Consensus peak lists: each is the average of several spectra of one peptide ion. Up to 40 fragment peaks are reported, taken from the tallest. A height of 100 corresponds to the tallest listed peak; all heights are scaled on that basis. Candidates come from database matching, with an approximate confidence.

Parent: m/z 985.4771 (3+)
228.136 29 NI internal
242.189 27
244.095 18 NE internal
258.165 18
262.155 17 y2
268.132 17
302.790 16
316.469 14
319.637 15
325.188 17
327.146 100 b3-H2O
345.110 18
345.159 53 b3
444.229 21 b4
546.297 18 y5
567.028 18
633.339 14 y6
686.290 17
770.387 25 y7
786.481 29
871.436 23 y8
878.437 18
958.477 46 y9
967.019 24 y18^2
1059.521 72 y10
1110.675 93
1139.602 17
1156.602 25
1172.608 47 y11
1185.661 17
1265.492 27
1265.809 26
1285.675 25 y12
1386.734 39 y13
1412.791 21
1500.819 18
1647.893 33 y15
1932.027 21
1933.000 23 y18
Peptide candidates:
#1 ASWVGDYNEPSTF[Deamidated]LTLLTSTHSGNISR [99%]
Chemical formula: C130H196N34O45
Bonds covered: 14 of 26
Order taken from the database: A1-W3, G5-E9, P10-T12, F13-L14, G23-I25, S26-R27

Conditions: Taxon: Escherichia coli. Spectra were acquired by HCD fragmentation.